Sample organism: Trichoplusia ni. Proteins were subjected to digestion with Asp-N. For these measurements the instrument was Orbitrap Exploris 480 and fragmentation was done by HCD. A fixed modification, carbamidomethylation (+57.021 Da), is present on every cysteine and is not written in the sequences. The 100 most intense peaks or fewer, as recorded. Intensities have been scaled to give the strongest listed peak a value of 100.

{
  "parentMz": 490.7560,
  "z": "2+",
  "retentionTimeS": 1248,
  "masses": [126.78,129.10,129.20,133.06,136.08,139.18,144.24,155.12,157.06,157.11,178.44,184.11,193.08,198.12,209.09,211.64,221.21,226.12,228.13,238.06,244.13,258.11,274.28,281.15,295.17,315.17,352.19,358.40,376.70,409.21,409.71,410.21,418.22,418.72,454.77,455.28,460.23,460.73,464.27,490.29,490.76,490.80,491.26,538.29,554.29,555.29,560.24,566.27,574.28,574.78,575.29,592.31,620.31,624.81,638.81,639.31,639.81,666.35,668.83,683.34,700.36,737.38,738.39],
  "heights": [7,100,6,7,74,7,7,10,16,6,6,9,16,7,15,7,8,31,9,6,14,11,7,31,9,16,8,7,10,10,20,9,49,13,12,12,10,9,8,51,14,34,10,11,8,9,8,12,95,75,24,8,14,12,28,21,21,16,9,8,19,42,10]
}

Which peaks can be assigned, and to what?
281.15 (y2 +YV); 666.35 (y5 +KEQ); 737.38 (y6 +A); 244.13 (b2 +DK); 315.17 (b3 +A); 700.36 (b6 +KEQ); 226.12 (b2-18); 554.29 (b5-18); 490.76 (precursor^2+); 136.08 (Y immonium); 491.26 (precursor^2+ iso1); 738.39 (y6 iso1)

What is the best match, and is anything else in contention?
* DKAKEQYV - probable, 95%

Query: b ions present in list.
b2, b3 and b6.

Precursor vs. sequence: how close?
Compared with the calculated m/z (490.7560), the error amounts to 0.0 ppm.

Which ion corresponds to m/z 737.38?
That's y6 at m/z 737.38, in other words the last 6 residues (AKEQYV), charge 1+.

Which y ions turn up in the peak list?
y2, y5 and y6.